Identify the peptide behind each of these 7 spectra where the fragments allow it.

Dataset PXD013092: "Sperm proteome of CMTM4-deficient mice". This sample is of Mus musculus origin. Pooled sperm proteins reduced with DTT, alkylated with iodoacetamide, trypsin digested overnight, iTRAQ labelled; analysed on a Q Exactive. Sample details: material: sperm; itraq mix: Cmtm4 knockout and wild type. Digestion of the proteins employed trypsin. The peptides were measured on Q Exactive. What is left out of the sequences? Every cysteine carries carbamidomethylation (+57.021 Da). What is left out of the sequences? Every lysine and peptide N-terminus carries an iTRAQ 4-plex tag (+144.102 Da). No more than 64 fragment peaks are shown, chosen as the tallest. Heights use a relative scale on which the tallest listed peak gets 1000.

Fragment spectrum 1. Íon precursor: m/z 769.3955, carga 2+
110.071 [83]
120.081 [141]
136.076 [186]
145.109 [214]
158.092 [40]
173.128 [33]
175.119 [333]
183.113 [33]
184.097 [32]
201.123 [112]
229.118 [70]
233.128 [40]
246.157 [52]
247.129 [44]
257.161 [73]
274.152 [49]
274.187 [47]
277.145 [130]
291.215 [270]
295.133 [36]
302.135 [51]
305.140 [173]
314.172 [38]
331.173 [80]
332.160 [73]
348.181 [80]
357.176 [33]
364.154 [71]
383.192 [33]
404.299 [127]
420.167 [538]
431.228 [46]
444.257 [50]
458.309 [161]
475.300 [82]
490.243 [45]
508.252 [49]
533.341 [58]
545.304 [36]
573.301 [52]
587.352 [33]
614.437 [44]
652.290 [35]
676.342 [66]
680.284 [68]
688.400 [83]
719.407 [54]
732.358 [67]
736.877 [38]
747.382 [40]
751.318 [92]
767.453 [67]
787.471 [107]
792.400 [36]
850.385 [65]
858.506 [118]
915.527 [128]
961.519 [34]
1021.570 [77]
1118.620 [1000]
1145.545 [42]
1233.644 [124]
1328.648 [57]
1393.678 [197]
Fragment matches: 175.119: y1, 274.187: y2, 458.309: y4, 587.352: y5, 688.400: y6, 787.471: y7, 858.506: y8, 1021.570: y9, 1118.620: y10, 1233.644: y11, 305.140: b1, 420.167: b2, 680.284: b4, 751.318: b5, 850.385: b6, 158.092: y1-NH3, 257.161: y2-NH3, 277.145: a1, 652.290: a4, 173.128: int(VT-CO), 183.113: int(VT-H2O), 201.123: int(VT), 302.135: int(TEA), 314.172: int(EAI), 332.160: int(PYA), 431.228: int(PYAV), 136.076: imm Y, 145.109: tag ion
Candidate: CDPYAVTEAIVR - 99%
Elemental formula: C64[13C]3H108N17[15N]O21S
Cleavages seen: 10 of 11
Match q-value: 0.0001
Order not fixed by the main ion series: A9-I10

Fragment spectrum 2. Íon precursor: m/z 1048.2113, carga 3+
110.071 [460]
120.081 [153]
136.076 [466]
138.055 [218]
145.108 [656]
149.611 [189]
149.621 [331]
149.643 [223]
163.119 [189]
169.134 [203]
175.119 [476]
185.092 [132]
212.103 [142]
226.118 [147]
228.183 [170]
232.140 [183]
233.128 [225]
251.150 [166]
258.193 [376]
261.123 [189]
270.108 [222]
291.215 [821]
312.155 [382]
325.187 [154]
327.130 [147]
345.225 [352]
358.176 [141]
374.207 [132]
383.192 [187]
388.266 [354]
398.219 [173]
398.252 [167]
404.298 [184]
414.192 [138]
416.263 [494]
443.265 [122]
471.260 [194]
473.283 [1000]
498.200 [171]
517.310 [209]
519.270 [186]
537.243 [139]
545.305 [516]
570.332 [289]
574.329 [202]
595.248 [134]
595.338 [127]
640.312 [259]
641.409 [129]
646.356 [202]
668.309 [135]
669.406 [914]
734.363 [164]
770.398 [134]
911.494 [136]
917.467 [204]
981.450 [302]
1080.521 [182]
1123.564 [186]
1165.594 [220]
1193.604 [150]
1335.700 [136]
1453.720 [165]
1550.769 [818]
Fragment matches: 175.119: y1, 232.140: y2, 574.329: y5, 1165.594: y10, 1335.700: y12, 345.225: b2, 473.283: b3, 570.332: b4, 669.406: b5, 641.409: a5, 270.108: int(GPD), 312.155: int(PVD), 325.187: int(VQP), 327.130: int(GPDG), 383.192: int(PDGL), 498.200: int(PMGPD), 136.076: imm Y, 145.108: tag ion
Candidate: TVQPVPMGPDGLPVDASAVSNNYIQTLGR picked at isotope +2 - 90%
Elemental formula: C134[13C]3H222N37[15N]O44S
Cleavages seen: 9 of 28
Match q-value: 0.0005
Order not fixed by the main ion series: T1-V2, P6-S17, A18-V19, S20-I24, Q25-L27

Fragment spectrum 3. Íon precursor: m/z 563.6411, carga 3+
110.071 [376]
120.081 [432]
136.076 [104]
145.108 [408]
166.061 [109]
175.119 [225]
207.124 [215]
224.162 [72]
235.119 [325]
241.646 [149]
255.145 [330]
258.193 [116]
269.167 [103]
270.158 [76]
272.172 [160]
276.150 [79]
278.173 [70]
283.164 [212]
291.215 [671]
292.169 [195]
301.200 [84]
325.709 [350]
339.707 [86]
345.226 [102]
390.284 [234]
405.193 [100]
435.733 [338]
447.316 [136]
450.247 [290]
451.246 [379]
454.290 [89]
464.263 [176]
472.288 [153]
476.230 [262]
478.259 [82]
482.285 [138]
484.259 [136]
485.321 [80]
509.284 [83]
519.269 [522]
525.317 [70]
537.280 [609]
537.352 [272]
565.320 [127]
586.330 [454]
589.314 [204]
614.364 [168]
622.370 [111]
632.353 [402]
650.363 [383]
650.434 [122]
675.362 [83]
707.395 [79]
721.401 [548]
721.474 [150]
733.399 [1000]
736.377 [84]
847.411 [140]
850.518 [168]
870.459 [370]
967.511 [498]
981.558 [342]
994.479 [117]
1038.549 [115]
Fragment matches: 175.119: y1, 272.172: y2, 472.288: y4, 586.330: y5, 733.399: y6, 870.459: y7, 435.733: y7++, 967.511: y8, 484.259: y8++, 1038.549: y9, 450.247: b3, 537.280: b4, 650.363: b5, 721.401: b6, 478.259: b8++, 255.145: y2-NH3, 519.269: b4-H2O, 632.353: b5-H2O, 509.284: a4, 622.370: a5, 207.124: int(PH-CO), 235.119: int(PH), 110.071: imm H, 120.081: imm F, 145.108: tag ion
Candidate: FSASLAPHFNSLPR picked at isotope +1 - 99%
Elemental formula: C75[13C]3H118N21[15N]O20
Cleavages seen: 10 of 13
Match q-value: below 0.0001
Order not fixed by the main ion series: F1-A3, S11-L12

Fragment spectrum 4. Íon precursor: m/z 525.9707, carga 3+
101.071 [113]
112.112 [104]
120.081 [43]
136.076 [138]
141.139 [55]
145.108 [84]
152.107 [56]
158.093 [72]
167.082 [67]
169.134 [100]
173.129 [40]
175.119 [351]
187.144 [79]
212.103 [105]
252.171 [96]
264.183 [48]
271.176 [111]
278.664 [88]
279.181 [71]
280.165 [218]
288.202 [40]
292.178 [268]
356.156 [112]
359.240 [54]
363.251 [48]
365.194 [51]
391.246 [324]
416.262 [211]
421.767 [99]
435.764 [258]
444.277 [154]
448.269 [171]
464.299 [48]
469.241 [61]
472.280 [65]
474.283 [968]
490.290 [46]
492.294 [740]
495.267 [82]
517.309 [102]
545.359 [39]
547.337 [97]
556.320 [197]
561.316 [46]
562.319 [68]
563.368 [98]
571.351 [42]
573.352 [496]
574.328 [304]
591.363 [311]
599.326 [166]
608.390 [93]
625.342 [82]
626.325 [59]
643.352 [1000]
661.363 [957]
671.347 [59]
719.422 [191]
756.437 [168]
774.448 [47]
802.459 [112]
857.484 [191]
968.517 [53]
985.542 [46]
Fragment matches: none
Candidate: no reliable match

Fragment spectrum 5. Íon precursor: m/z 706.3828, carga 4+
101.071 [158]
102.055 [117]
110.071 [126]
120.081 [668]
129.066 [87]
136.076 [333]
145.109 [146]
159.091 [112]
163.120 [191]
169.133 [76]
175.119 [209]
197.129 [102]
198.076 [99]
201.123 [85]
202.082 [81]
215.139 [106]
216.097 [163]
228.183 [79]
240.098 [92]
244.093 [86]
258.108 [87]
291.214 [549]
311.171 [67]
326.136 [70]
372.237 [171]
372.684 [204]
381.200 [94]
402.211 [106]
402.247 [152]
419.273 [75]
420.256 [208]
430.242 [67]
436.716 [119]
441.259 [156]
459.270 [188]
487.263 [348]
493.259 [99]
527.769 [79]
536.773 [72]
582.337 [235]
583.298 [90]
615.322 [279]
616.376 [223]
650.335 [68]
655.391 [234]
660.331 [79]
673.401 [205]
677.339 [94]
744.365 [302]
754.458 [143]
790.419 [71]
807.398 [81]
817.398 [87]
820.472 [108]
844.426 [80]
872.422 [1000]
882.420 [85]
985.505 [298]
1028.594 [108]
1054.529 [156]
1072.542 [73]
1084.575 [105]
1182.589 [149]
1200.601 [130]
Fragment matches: 291.214: y1, 420.256: y2, 616.376: y4, 673.401: y5, 820.472: y6, 372.237: b2, 459.270: b3, 655.391: b5, 754.458: b6, 1084.575: b9, 402.247: y2-H2O, 583.298: y9-NH3++, 441.259: b3-H2O, 101.071: imm Q, 102.055: imm E, 120.081: imm F, 145.109: tag ion
Candidate: NLSPVVSNELLEQAFSQFGPVEK picked at isotope +2 - 90%
Elemental formula: C122[13C]6H202N30[15N]2O39
Cleavages seen: 10 of 22
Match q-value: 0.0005
Order not fixed by the main ion series: N1-L2, P4-V5, S7-E9, L10-Q17, P20-V21

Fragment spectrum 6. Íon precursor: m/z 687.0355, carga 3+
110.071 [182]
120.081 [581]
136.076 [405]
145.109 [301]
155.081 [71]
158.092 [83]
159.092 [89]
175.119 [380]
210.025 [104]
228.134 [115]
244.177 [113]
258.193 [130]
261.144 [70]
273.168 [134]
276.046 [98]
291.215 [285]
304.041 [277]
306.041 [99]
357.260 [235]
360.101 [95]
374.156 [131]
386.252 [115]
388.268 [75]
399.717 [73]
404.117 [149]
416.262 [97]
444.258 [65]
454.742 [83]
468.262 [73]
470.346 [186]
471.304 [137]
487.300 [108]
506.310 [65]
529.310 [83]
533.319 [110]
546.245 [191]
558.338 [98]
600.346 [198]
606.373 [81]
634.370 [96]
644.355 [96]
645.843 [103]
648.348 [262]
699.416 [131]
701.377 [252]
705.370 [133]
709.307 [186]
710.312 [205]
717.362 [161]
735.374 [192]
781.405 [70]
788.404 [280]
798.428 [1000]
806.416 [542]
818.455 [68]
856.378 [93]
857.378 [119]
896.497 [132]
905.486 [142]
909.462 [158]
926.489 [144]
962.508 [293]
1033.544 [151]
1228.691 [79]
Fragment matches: 175.119: y1, 416.262: y3, 644.355: y5, 701.377: y6, 798.428: y7, 399.717: y7++, 926.489: y8, 273.168: b1, 386.252: b2, 533.319: b3, 648.348: b4, 735.374: b5, 806.416: b6, 905.486: b7, 962.508: b8, 1033.544: b9, 158.092: y1-NH3, 781.405: y7-NH3, 909.462: y8-NH3, 717.362: b5-H2O, 788.404: b6-H2O, 155.081: int(PG), 228.134: int(VQ), 120.081: imm F, 145.109: tag ion
Candidate: QLFDSAVGAVQPGPMLQR picked at isotope +1 - 99%
Elemental formula: C88[13C]3H148N25[15N]O26S
Cleavages seen: 15 of 17
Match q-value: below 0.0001
Order not fixed by the main ion series: P14-M15, L16-Q17

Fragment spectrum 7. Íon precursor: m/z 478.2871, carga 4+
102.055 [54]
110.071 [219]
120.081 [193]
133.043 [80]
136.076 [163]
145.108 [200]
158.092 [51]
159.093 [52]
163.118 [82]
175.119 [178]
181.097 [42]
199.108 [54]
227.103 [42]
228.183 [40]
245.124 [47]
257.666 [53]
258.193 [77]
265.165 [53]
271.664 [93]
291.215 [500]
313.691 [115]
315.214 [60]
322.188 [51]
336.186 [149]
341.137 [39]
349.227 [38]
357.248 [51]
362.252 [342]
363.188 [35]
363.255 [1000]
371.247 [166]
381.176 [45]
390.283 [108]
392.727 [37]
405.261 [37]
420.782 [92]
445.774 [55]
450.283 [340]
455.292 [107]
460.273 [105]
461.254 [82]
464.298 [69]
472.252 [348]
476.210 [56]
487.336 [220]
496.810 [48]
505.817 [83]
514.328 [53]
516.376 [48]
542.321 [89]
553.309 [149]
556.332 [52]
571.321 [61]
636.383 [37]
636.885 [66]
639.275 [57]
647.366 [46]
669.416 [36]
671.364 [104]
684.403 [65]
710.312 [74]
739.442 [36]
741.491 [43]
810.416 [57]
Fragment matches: 175.119: y1, 472.252: y4, 571.321: y5, 684.403: y6, 516.376: b2, 741.491: b4, 371.247: b4++, 420.782: b5++, 464.298: b6++, 158.092: y1-NH3, 245.124: y2-NH3, 553.309: y5-H2O, 455.292: b6-H2O++, 505.817: b7-H2O++, 145.108: tag ion
Candidate: KVPQVSTPTLVE[Dehydrated]VSR - 65%; else KVPQVSTPTLVEVS[Dehydrated]R - 20%